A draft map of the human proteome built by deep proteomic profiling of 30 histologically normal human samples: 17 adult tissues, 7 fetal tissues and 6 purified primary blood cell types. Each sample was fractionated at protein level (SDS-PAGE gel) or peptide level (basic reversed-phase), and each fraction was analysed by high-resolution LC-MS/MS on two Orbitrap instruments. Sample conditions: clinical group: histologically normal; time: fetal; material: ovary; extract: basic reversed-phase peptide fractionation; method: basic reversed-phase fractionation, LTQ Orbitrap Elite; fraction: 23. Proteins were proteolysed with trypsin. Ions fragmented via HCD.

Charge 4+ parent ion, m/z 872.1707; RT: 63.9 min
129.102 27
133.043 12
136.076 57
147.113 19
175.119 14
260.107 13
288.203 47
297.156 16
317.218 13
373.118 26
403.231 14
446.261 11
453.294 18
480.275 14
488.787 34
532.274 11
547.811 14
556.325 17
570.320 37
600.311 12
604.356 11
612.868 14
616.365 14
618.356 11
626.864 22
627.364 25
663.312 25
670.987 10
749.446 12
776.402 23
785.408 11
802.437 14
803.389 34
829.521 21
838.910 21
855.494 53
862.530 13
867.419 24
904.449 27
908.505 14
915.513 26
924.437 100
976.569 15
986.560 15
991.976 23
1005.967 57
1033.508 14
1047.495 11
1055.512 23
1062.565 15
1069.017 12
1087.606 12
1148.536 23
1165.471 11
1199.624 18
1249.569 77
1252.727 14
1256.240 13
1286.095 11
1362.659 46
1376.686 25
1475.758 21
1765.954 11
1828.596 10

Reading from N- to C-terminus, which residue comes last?
Lysine, i.e. K.

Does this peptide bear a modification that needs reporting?
Yes. On the peptide: carbamidomethylation on C20.

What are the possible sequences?
  LRSSPSFSSLHYQDAGNYVC(cam)ETALQEVEGLK (very strong, 99%)

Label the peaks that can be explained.
129.102: y(1)-H2O
133.043: imm(C(cam))
136.076: imm(Y)
147.113: y(1)
260.107: internal VC(cam)
317.218: y(3)
446.261: y(4)
600.311: b(11)++
670.987: b(18)+++
785.408: y(7)-NH3
802.437: y(7)
803.389: b(14)++
838.910: b(15)++
867.419: b(16)++
915.513: y(8)
924.437: b(17)++
986.560: y(9)
1005.967: b(18)++
1055.512: b(19)++
1062.565: b(10)
1087.606: y(10)
1199.624: b(11)
1286.095: b(23)++
1362.659: b(12)
1376.686: y(12)
1475.758: y(13)

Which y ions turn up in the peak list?
y1, y3, y4, y7, y8, y9, y10, y12 and y13.

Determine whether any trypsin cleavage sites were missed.
1 missed, following R2.

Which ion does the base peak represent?
For m/z 924.437, the assignment is b(17)++: the first 17 residues (LRSSPSFSSLHYQDAGN), charge 2+.